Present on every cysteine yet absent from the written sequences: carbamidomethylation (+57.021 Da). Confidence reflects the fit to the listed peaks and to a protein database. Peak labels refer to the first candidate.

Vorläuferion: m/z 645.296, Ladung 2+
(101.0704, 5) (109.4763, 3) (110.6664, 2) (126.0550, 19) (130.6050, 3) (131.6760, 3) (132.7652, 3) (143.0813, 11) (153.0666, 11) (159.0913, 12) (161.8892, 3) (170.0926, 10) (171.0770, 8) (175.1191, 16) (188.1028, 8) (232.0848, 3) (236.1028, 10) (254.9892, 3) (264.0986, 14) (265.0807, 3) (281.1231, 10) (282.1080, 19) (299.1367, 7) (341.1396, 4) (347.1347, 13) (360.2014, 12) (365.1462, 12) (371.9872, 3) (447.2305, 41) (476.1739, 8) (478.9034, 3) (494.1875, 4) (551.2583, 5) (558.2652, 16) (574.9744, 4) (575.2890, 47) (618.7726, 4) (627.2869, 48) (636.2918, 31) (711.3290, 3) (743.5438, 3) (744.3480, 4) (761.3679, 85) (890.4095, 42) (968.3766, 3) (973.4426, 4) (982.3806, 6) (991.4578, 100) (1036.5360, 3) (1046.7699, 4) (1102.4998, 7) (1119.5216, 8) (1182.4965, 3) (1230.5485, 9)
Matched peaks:
175.1191 y1 +R
360.2014 y3 +GQ
447.2305 y4 +S
575.2890 y5 +Q
761.3679 y6 +W
890.4095 y7 +E
991.4578 y8 +T
1119.5216 y9 +Q
171.0770 b1 +(+42.01)-Q
299.1367 b2 +Q
558.2652 y5-NH3
744.3480 y6-NH3
973.4426 y8-H2O
1102.4998 y9-NH3
551.2583 y9-H2O(2+)
281.1231 b2-H2O
282.1080 b2-NH3
143.0813 a1
636.2918 parent-H2O(2+)
101.0704 imm(Q)
159.0913 imm(W)
Likeliest peptide: (+42.01)-QQTEWQSGQR
Confidence in the match: very strong, 99%
Alternatives: none in contention
Calculated mass: 1288.5796 Da
Intensity explained: 67%
Taxon: Homo sapiens

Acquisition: Source species: Homo sapiens. Proteolysis: trypsin. Fragmented using HCD.